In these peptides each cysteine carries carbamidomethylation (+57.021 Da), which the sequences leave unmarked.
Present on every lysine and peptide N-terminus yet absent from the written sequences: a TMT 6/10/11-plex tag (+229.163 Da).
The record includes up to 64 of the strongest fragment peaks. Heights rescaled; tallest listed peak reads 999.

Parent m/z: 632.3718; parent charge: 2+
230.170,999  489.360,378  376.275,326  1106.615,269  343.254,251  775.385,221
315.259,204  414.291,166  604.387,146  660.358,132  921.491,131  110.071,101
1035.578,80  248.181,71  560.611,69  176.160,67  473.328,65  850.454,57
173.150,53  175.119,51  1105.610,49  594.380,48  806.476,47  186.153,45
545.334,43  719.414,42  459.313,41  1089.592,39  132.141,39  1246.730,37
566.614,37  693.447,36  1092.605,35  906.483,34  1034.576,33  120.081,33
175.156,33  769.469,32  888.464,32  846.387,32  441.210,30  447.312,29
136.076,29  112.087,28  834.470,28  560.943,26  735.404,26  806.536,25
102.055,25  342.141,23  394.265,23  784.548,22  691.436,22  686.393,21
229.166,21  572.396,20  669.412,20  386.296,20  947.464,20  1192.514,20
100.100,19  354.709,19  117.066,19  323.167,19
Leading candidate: IAMDDLK
Estimated confidence: 99%
Modifications: only the fixed ones
Measured neutral mass: 1262.729 Da
Peaks accounted for: whole tag at 230.170; a1 at 315.259; b1 at 343.254; y1 at 376.275; a2 at 386.296; b2 at 414.291; y2 at 489.360; b3 at 545.334; y3 at 604.387; b4 at 660.358; y4 at 719.414; b5 at 775.385; y5 at 850.454; b6 at 888.464; y6 at 921.491

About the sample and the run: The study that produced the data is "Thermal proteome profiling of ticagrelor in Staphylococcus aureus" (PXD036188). Sample from Staphylococcus aureus. Conditions of this sample: tmt mix: ticagrelor doses and temperatures (2D thermal proteome profiling). Cleaved with trypsin. The mass spectrometer was Q Exactive.